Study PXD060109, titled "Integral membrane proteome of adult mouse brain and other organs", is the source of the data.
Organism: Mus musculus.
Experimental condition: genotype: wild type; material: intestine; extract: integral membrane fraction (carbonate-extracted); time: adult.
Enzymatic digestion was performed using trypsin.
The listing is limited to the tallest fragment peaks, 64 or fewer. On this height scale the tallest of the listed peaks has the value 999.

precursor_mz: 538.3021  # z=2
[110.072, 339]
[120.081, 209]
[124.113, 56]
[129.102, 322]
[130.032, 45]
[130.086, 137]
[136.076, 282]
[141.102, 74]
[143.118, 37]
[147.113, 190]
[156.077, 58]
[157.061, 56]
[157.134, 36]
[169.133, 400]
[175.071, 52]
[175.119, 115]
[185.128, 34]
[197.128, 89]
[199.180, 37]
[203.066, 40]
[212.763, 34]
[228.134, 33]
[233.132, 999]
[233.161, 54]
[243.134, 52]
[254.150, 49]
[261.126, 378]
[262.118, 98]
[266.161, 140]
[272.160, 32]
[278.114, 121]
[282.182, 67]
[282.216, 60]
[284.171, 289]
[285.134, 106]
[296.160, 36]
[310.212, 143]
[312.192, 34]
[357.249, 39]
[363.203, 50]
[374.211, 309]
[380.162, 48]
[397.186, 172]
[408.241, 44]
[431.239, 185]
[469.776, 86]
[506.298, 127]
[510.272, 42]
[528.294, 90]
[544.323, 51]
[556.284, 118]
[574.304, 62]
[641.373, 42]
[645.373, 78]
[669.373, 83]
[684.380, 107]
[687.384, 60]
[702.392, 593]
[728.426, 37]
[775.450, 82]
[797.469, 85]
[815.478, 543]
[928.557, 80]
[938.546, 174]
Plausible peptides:
* M[Oxidation]LIGTIFHK - 0.99
Modified residues: oxidation on M1
Error: +0.1 ppm
Intensity explained: 61%
Cleavages seen: 7 of 8
Protein's organism: Mus musculus
Residues the ladder does not order: G4-T5
Fragment annotation:
| m/z | ion |
|---|---|
| 147.11 | y1 +K |
| 284.17 | y2 +H |
| 544.32 | y4 +IF |
| 702.39 | y6 +GT |
| 815.48 | y7 +I |
| 408.24 | y7++ |
| 928.56 | y8 +L |
| 261.13 | b2 +M[Oxidation]L |
| 374.21 | b3 +I |
| 645.37 | b6 +GTI |
| 129.10 | y1-H2O |
| 130.09 | y1-NH3 |
| 266.16 | y2-H2O |
| 684.38 | y6-H2O |
| 797.47 | y7-H2O |
| 197.13 | b2-CH4SO |
| 310.21 | b3-CH4SO |
| 233.13 | a2 |
| 254.15 | internal-IGT-H2O |
| 272.16 | internal-IGT |
| 285.13 | internal-FH |
| 110.07 | Imm-H |
| 120.08 | Imm-F |